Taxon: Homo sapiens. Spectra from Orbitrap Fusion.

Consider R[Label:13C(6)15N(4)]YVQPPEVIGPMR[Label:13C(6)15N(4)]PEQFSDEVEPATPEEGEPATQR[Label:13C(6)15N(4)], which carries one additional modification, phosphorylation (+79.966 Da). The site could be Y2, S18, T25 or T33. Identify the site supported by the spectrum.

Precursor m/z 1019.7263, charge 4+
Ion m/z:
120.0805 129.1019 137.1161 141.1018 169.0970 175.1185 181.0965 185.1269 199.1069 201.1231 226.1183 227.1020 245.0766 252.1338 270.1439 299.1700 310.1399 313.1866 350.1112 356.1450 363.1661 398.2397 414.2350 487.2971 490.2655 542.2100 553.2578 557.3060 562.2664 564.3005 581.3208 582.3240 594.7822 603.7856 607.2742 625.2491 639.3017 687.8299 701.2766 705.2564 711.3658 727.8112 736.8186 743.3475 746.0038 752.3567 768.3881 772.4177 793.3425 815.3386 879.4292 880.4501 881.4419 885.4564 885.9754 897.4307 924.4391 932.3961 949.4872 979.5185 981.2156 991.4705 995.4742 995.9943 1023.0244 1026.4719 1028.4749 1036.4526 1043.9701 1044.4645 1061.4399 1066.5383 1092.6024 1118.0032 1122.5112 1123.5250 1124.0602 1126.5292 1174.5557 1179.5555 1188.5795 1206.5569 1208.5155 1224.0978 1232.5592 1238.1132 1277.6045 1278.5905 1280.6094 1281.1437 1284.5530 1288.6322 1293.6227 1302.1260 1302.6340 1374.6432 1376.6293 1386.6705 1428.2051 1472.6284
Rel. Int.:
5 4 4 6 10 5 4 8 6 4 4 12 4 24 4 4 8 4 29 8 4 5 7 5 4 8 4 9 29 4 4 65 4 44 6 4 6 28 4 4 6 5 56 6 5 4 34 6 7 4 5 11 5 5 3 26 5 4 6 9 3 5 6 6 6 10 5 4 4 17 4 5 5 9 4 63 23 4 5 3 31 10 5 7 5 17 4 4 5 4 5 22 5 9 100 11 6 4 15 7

The residue carrying it is T25: R[Label:13C(6)15N(4)]YVQPPEVIGPMR[Label:13C(6)15N(4)]PEQFSDEVEPAT[Phospho]PEEGEPATQR[Label:13C(6)15N(4)]. On the basis of y13^2+ at 736.8186, b20^2+ at 1188.5795 and b22^2+ at 1302.6340, the site that fits is T25, not S18. Checked against y5 at 582.3240, y7 at 768.3881 and y10 at 1123.5250: T25 fits, no fit for T33. The fragment evidence, y13^2+ at 736.8186, b20^2+ at 1188.5795 and b22^2+ at 1302.6340, agrees with T25 but not with Y2.

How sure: 99%
What each peak is: 120.0805 -> imm. F; 141.1018 -> internal PA-28; 169.0970 -> internal PA; 185.1269 -> y1; 199.1069 -> y3-17^2+; 226.1183 -> internal QP; 227.1020 -> internal PE; 245.0766 -> internal DE; 252.1338 -> internal PAT-18; 270.1439 -> internal PAT; 313.1866 -> y2; 350.1112 -> internal PAT[Phospho]; 356.1450 -> internal PEE; 363.1661 -> internal QFS; 414.2350 -> y3; 490.2655 -> b8^2+; 542.2100 -> internal PEEGE; 553.2578 -> y10-18^2+; 557.3060 -> b4; 562.2664 -> y10^2+; 582.3240 -> y5; 603.7856 -> y11-98^2+; 639.3017 -> y12-98^2+; 687.8299 -> y13-98^2+; 705.2564 -> internal PAT[Phospho]PEE; 711.3658 -> y6; 727.8112 -> y13-18^2+; 736.8186 -> y13^2+; 752.3567 -> y14-98^2+; 768.3881 -> y7; 772.4177 -> b13^2+; 879.4292 -> y8-18; 880.4501 -> b7; 881.4419 -> b7 M+1; 885.4564 -> b15^2+; 897.4307 -> y8; 949.4872 -> b16^2+; 979.5185 -> b8; 1023.0244 -> b17^2+; 1026.4719 -> y9; 1066.5383 -> b18^2+; 1092.6024 -> b9; 1122.5112 -> b29^3+; 1123.5250 -> y10; 1124.0602 -> b19^2+; 1188.5795 -> b20^2+; 1206.5569 -> y11-98; 1238.1132 -> b21^2+; 1277.6045 -> y12-98; 1278.5905 -> y12-98 M+1; 1293.6227 -> b22-18^2+; 1302.6340 -> b22^2+; 1374.6432 -> y13-98; 1386.6705 -> b24^2+; 1428.2051 -> b25-98^2+; 1472.6284 -> y13